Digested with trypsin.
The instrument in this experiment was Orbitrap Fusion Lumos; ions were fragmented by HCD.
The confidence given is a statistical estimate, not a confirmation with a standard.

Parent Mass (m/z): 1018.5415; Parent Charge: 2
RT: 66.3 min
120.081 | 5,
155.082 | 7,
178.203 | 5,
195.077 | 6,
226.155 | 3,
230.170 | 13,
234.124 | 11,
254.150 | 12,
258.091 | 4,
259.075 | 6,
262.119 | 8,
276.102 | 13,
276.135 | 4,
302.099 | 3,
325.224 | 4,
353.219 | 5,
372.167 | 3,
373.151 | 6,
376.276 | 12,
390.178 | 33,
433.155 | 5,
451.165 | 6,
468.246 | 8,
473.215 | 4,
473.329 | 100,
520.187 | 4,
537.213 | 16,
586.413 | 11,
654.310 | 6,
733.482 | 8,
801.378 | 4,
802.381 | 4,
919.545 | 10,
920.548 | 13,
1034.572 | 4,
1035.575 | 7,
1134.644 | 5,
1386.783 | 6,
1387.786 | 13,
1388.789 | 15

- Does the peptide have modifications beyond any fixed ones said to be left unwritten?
  Yes, the following: oxidation on M4 and a TMT 6/10/11-plex tag on K16.

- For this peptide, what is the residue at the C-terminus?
  Lysine, written K.

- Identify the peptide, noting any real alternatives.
  NFQM[Oxidation]IPGVVDGEFLPK[TMT6plex]
Estimated confidence: 0.99

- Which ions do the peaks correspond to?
  120.081 imm. F
155.082 internal PG
230.170 intact tag
234.124 a2
254.150 internal PGV
262.119 b2
276.102 internal QM[Oxidation]
276.135 internal FQ
302.099 internal DGE
353.219 internal PGVV
372.167 b3-H2O
373.151 b3-NH3
376.276 y1
390.178 b3
468.246 internal PGVVD
473.215 b4-CH4SO
473.329 y2
520.187 b4-NH3
537.213 b4
586.413 y3
733.482 y4
919.545 y6
1034.572 y7
1386.783 y11